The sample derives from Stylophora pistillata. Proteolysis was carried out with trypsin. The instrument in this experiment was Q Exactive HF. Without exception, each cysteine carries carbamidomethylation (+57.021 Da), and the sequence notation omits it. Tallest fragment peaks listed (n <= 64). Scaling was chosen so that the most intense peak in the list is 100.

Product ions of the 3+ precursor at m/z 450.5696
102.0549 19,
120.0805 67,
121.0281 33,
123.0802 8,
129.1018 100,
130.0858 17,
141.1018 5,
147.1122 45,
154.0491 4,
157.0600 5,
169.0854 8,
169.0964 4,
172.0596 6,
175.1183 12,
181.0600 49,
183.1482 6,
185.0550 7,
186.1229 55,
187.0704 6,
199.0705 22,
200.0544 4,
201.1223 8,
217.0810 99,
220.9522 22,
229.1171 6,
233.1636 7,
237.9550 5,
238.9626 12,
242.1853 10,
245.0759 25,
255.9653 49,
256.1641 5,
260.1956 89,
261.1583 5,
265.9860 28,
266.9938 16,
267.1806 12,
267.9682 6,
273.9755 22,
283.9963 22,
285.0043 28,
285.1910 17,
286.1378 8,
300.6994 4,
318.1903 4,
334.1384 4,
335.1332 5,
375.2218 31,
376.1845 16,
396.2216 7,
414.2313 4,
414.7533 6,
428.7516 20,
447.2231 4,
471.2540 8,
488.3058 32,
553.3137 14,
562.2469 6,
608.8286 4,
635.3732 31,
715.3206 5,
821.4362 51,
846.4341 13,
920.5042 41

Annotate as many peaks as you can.
147.1122 -> y1 +K | 260.1956 -> y2 +L | 375.2218 -> y3 +D | 488.3058 -> y4 +L | 635.3732 -> y5 +F | 318.1903 -> y5^2 | 821.4362 -> y7 +GE | 920.5042 -> y8 +V | 553.3137 -> y10^2 +GK | 245.0759 -> b2 +DE | 715.3206 -> b7 | 129.1018 -> y1-H2O | 130.0858 -> y1-NH3 | 242.1853 -> y2-H2O | 608.8286 -> y11-H2O^2 | 217.0810 -> a2 | 186.1229 -> int. GK | 187.0704 -> int. EG | 201.1223 -> int. LD-CO | 229.1171 -> int. LD | 233.1636 -> int. FL-CO | 261.1583 -> int. FL | 285.1910 -> int. GKV | 286.1378 -> int. VGE | 334.1384 -> int. GEF | 376.1845 -> int. FLD | 414.2313 -> int. EGKV | 447.2231 -> int. GEFL | 102.0549 -> imm E | 120.0805 -> imm F

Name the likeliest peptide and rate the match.
DEGKVGEFLDLK - 99%

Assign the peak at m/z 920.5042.
Identity of m/z 920.5042: y8 - the last 8 residues (VGEFLDLK), charge 1+.

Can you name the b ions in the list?
b2 and b7.

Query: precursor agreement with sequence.
The m/z should be 450.5698 in theory, so the error is -0.4 ppm.